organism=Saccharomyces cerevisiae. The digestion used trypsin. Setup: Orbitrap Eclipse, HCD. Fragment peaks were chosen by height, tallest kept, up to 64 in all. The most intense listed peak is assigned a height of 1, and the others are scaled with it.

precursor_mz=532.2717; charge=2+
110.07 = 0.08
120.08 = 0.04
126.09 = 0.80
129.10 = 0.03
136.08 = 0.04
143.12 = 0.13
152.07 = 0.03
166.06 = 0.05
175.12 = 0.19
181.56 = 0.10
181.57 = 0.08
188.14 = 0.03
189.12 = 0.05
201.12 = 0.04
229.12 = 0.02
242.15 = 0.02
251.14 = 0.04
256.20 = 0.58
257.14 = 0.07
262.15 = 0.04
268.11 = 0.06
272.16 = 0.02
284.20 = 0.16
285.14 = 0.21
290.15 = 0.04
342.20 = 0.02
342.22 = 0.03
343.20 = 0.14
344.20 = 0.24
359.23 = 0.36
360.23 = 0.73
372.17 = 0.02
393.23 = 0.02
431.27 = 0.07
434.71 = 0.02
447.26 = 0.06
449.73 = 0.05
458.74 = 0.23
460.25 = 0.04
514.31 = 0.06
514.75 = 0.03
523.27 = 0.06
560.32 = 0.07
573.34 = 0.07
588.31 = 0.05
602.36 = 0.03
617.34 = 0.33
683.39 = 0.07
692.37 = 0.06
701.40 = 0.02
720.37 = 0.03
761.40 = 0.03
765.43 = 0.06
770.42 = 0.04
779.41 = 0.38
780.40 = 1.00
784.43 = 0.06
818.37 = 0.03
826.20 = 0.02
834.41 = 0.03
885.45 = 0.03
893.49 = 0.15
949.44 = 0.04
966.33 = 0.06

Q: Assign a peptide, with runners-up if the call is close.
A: {"FHSK[Acetyl]EFAR": "very strong, 99%"}

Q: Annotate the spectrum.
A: 175.12 (y1 +R), 393.23 (y3 +FA), 692.37 (y5 +K[Acetyl]E), 779.41 (y6 +S), 458.74 (y7^2 +H), 285.14 (b2 +FH), 372.17 (b3 +S), 761.40 (y6-H2O), 449.73 (y7-H2O^2), 257.14 (a2), 523.27 (p-H2O^2), 110.07 (H immonium), 120.08 (F immonium), 126.09 (K(ac)-NH3 immonium), 143.12 (K(ac) immonium)

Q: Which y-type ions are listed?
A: y1, y3, y5, y6 and y7.

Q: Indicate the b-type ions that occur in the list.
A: b2 and b3.